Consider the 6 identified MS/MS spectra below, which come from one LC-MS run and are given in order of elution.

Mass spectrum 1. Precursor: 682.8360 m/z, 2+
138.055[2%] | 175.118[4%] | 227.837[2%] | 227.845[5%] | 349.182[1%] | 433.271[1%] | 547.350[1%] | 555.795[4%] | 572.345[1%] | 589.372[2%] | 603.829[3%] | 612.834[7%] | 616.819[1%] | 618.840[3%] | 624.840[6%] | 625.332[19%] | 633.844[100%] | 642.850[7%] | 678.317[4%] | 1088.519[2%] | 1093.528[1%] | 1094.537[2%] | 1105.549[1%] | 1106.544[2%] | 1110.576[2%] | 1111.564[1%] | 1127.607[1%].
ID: [+304.2071]-QRPYS[+79.9663]SSR
Posterior probability: 85%
Other candidates: n/a
Mass error: +0.3 ppm
Matched intensity: 61%
Protein match: Catenin delta-2 (CTNND2, Q9UQB3)
Location: 1048-1055
Identified fragments:
633.844	prec-98(2+)
175.118	y1
678.317	y6-98
589.372	b2
433.271	b1
572.345	b2-17
349.182	y3

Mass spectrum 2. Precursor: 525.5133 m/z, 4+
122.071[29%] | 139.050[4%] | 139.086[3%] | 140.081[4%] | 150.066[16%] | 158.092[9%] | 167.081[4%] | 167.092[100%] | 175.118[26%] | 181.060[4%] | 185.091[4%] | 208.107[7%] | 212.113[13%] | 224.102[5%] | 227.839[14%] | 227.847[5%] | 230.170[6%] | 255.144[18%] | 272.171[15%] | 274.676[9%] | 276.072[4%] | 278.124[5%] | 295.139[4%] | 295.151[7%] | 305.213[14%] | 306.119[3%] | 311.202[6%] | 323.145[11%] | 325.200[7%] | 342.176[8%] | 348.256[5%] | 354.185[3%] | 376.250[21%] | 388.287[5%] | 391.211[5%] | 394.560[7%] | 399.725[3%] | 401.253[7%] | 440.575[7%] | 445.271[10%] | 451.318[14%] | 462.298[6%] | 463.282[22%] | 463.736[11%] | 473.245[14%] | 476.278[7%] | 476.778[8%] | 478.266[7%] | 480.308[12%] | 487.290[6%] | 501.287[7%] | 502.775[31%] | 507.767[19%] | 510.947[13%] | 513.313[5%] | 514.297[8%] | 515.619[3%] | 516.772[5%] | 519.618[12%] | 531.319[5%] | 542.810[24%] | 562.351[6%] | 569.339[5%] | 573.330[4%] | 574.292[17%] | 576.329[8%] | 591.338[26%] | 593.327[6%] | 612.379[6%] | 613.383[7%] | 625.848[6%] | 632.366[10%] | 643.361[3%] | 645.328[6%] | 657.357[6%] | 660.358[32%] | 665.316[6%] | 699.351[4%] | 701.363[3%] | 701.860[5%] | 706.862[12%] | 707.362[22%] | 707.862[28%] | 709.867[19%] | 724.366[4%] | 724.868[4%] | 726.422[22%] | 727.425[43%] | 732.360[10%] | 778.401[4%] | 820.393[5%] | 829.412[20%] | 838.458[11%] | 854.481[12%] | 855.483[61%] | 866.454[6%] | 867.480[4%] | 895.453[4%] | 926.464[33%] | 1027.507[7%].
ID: [+304.2071]-ASQC[+57.0215]S[+79.9663]PGPEGHRK[+304.2071]
Posterior probability: 90%
Other candidates: n/a
Mass error: -1.7 ppm
Matched intensity: 15%
Protein match: BRD4-interacting chromatin-remodeling complex-associated protein-like (BICRAL, Q6AI39)
Location: 930-942
Identified fragments:
591.338	b3
542.810	y7(2+)
463.282	b2
376.250	b1
305.213	intact tag
451.318	y1
445.271	b2-18
514.297	y6(2+)
401.253	y4(2+)
394.560	y8(3+)
625.848	y9-98(2+)
348.256	a1
820.393	b5-98
573.330	b3-18

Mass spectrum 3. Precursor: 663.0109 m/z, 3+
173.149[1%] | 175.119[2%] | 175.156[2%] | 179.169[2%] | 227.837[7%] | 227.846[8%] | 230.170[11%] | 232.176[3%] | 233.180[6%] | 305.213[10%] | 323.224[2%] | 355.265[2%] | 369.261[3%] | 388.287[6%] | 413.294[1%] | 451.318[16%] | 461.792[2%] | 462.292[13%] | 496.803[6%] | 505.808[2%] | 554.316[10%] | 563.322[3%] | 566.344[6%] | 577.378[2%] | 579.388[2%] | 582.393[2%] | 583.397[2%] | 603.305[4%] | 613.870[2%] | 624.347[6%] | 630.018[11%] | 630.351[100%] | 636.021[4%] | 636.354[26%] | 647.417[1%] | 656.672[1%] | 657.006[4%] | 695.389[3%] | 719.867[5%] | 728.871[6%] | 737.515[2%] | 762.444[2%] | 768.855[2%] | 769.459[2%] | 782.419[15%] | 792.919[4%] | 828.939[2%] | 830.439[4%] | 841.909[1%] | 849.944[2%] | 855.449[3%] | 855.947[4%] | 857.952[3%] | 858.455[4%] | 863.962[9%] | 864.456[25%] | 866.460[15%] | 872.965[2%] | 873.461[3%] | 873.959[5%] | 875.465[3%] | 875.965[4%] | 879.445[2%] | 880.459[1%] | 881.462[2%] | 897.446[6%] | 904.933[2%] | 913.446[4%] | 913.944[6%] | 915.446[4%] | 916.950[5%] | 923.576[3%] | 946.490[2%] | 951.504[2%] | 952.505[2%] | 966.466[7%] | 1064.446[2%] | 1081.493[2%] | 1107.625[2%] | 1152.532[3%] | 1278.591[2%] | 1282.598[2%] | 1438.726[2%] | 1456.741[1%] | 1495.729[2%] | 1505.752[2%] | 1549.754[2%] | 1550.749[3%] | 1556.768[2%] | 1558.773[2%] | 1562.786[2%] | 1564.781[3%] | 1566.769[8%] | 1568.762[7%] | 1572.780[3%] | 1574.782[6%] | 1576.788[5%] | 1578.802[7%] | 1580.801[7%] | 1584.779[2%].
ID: [+304.2071]-K[+304.2071]ADS[+79.9663]DSEDK[+304.2071]
Posterior probability: 99%
Other candidates: n/a
Mass error: -1.0 ppm
Matched intensity: 41%
Protein match: Chromobox protein homolog 1 (CBX1, P83916)
Location: 86-94
Identified fragments:
630.351	prec-98(3+)
451.318	y1
782.419	y4
462.292	b3(2+)
554.316	b5-98(2+)
305.213	intact tag
966.466	y6-98
897.446	y5
496.803	b4-98(2+)
566.344	y2
719.867	b8-98(2+)
603.305	b5(2+)
657.006	prec-18(3+)
1152.532	y8-98
923.576	b3
695.389	y3
369.261	b1(2+)
768.855	b8(2+)
1438.726	b8-98
1064.446	y6
1107.625	b5-98
1081.493	y7-98
737.515	b1

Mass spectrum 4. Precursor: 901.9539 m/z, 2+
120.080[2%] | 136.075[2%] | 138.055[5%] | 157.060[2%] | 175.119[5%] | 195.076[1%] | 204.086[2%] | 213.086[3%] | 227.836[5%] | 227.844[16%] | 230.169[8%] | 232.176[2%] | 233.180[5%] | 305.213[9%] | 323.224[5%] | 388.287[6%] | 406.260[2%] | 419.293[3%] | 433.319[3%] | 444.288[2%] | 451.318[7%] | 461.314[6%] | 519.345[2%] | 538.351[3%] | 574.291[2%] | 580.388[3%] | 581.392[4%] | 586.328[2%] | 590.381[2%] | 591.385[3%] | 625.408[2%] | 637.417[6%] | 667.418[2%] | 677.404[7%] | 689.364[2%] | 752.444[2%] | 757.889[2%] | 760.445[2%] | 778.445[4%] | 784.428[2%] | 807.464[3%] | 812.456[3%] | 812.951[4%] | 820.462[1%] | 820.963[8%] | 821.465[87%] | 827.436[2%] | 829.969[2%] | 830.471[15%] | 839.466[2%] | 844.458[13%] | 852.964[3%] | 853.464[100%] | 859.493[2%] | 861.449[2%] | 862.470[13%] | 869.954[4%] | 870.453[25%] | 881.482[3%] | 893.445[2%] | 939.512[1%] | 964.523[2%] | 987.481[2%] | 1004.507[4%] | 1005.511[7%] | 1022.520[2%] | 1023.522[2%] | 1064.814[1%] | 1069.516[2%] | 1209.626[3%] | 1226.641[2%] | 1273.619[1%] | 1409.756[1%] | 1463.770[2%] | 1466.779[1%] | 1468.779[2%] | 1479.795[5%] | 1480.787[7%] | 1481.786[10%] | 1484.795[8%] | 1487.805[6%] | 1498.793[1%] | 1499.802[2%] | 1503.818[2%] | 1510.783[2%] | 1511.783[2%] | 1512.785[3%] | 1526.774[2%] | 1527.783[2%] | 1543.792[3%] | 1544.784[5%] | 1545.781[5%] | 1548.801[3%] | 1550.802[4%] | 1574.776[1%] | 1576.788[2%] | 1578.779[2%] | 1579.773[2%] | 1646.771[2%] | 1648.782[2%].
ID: [+304.2071]-RFS[+79.9663]M[+15.9949]EDVSK[+304.2071]
Posterior probability: 90%
Other candidates: n/a
Mass error: +0.1 ppm
Matched intensity: 11%
Protein match: Cyclin-dependent kinase 18 (CDK18, Q07002)
Location: 87-95
Identified fragments:
305.213	intact tag
677.404	b3-98
451.318	y1
637.417	y3
461.314	b1
869.954	prec-64(2+)
538.351	y2
852.964	prec-98(2+)
580.388	a2
881.482	y5
433.319	a1
120.080	Imm-F
893.445	prec-17(2+)
964.523	y6-64
752.444	y4

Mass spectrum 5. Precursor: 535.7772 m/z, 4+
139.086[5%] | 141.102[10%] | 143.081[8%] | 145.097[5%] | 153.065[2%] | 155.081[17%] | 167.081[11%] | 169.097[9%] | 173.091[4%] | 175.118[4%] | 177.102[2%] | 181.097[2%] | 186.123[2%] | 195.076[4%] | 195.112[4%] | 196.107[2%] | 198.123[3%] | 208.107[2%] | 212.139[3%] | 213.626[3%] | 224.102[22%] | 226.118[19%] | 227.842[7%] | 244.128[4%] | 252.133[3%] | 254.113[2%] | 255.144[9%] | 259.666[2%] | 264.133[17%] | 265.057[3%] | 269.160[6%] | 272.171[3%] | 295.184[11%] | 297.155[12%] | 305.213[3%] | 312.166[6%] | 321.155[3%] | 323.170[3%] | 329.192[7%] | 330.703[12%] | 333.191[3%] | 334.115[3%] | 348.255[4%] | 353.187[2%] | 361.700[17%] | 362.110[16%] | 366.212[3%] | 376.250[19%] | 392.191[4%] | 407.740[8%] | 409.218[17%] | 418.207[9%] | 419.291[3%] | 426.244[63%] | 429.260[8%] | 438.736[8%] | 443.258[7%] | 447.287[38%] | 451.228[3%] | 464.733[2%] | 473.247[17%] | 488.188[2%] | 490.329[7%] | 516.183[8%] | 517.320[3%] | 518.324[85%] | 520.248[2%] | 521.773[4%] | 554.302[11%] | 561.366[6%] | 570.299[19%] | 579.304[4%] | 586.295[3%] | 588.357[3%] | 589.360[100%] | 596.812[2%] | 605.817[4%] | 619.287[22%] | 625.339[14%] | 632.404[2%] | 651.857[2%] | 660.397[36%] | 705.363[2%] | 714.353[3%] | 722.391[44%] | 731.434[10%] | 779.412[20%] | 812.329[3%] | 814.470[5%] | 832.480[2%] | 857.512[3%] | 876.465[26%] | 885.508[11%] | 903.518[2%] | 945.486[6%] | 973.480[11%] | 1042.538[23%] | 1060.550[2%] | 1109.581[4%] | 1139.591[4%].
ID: [+304.2071]-AAAAAATAPPS[+79.9663]PGPAQPGPR
Posterior probability: 99%
Other candidates: n/a
Mass error: -0.1 ppm
Matched intensity: 79%
Protein match: Sterile alpha motif domain-containing protein 1 (SAMD1, Q6SPF0)
Location: 151-170
Identified fragments:
589.360	b4
518.324	b3
426.244	y4
722.391	y7
447.287	b2
660.397	b5
876.465	y9
1042.538	y11-98
619.287	y12(2+)
779.412	y8
570.299	y12-98(2+)
376.250	b1
226.118	int. QP
361.700	y7(2+)
155.081	int. PG
473.247	y10-98(2+)
409.218	y4-17
362.110	int. PPS[+79.9663]
625.339	y6
297.155	int. PAQ
554.302	y5
885.508	b8-18
141.102	int. AP-28
731.434	b6
255.144	y2-17
169.097	int. AP
516.183	int. PPS[+79.9663]PG
438.736	y9(2+)
143.081	int. AA
490.329	a3
329.192	y3
561.366	a4
312.166	y3-17
945.486	y10-98
814.470	b7-18
145.097	int. AT-28
195.112	int. PP
175.118	y1
605.817	y13-98(2+)
348.255	a1
1139.591	y12-98
521.773	y11-98(2+)
244.128	int. AAT
173.091	int. AT
272.171	y2
213.626	y4(2+)
198.123	int. QP-28
419.291	a2
323.170	int. PGPA
265.057	int. PS[+79.9663]
252.133	int. PGP
451.228	int. PGPAQ
305.213	intact tag
832.480	b7
705.363	y7-17
903.518	b8
353.187	y7-17(2+)
632.404	a5

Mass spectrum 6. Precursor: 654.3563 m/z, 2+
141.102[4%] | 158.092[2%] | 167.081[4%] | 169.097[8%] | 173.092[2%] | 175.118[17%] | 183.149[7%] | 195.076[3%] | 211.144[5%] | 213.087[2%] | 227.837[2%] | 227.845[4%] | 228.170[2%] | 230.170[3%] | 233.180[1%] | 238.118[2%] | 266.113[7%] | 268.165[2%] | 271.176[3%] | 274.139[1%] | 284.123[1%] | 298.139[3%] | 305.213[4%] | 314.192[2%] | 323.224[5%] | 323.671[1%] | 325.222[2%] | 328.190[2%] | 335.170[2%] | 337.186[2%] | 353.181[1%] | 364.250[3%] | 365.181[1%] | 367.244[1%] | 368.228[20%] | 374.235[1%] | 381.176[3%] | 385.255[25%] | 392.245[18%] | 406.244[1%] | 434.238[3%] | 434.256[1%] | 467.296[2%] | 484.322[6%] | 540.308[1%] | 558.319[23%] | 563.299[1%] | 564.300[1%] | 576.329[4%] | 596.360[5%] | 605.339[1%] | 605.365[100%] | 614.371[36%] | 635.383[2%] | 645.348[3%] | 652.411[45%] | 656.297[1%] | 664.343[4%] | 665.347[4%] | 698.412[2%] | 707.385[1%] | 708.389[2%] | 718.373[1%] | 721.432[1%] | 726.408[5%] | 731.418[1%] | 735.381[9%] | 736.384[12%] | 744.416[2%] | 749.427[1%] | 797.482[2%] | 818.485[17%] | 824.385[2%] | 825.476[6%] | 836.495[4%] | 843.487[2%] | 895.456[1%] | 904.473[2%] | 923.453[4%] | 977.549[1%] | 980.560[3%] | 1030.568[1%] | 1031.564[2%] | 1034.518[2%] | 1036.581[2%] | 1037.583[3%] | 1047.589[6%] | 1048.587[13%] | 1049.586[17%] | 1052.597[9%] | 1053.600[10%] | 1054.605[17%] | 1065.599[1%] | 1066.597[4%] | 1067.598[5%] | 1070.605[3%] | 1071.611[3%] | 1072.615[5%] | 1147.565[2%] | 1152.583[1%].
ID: [+304.2071]-SPS[+79.9663]PAVPLR
Posterior probability: 98%
Other candidates: n/a
Mass error: +0.7 ppm
Matched intensity: 55%
Protein match: Nuclear factor related to kappa-B-binding protein (NFRKB, Q6P4R8)
Location: 226-234
Identified fragments:
605.365	prec-98(2+)
652.411	y6
385.255	y3
558.319	b3-98
368.228	y3-17
392.245	b1
818.485	y8-98
175.118	y1
169.097	int. PA
183.149	int. PL-28
825.476	b6-98
484.322	y4
211.144	int. PL
726.408	b5-98
141.102	int. PA-28
923.453	b6
305.213	intact tag
271.176	y2-17
364.250	a1
645.348	prec-18(2+)
824.385	b5
268.165	int. PAV
467.296	y4-17
158.092	y1-17
635.383	y6-17
721.432	y7-98
895.456	a6
367.244	y3-18
656.297	b3

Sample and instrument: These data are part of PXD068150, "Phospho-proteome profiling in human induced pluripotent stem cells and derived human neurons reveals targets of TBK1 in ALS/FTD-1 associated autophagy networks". The sample derives from Homo sapiens. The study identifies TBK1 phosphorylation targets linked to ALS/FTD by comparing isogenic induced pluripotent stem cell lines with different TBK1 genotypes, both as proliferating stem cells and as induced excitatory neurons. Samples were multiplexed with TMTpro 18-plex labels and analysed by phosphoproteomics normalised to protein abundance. Experimental condition: method: TMTpro 18-plex, Orbitrap HCD MS2. Protein cleavage by trypsin. Fragment ions were generated by HCD.